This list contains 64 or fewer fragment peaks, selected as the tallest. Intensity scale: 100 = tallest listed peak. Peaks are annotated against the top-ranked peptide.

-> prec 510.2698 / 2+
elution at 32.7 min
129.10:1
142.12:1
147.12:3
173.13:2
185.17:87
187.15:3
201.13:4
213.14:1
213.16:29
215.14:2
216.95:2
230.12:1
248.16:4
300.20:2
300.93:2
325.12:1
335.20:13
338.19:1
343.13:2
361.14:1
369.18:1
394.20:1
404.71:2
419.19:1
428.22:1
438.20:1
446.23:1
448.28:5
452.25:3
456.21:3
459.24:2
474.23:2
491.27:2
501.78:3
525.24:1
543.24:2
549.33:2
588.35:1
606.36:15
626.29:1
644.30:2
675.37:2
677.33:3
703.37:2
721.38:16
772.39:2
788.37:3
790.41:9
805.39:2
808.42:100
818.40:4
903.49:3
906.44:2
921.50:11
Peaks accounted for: 147.12 = y1+ +K | 248.16 = y2+ +T | 491.27 = y4+ +GW | 677.33 = y6+ +AD | 805.39 = y7+ +Q | 906.44 = y8+ +T | 215.14 = b2+ +IT | 129.10 = y1-H2O+ | 788.37 = y7-NH3+ | 394.20 = y7-H2O++ | 187.15 = a2+
Possible peptides:
  ITQADGWTK (prob. 90%)
Modifications: none | Calculated monoisotopic mass: 1018.5084 Da | Matched intensity: 7% | Observed mass: 1018.525 Da | Order not shown by the fragments: A4-D5, G6-W7

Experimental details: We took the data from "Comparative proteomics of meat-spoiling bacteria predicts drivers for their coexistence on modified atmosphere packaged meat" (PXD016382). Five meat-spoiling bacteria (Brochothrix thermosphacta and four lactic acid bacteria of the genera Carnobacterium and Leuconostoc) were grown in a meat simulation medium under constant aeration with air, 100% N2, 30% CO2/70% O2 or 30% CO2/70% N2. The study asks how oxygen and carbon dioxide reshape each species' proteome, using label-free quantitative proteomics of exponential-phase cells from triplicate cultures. Recorded for this sample: material: bacterial cells; medium: meat simulation medium; time: exponential growth phase. Protein digestion was performed with trypsin. Data were collected with HCD fragmentation on Q Exactive HF-X.